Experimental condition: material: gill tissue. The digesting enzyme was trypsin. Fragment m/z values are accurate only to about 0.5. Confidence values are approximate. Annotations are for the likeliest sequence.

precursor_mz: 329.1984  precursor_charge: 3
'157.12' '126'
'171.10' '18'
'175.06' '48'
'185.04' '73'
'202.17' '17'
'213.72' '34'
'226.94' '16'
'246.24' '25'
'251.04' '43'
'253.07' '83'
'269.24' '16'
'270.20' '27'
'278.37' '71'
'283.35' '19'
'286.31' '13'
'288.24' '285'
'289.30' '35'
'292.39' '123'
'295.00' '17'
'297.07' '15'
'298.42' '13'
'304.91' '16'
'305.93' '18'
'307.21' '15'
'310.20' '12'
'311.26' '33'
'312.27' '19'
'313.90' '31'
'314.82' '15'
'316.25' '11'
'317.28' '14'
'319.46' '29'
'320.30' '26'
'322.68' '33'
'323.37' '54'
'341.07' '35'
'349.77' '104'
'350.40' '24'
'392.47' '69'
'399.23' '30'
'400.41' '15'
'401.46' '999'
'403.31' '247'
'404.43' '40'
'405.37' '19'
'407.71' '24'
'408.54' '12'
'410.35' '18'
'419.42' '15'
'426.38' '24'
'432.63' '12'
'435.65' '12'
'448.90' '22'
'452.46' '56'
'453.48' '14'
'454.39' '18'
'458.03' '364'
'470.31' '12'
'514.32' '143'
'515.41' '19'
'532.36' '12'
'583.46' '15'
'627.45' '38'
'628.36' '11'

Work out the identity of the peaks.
{"157.12": "a2 or y1-H2O", "175.06": "y1", "185.04": "b2", "288.24": "y2", "292.39": "b5^2", "349.77": "b6^2", "401.46": "y6^2", "403.31": "y3", "404.43": "y3+i", "458.03": "y7^2"}

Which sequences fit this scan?
ALRLEDIR [confident]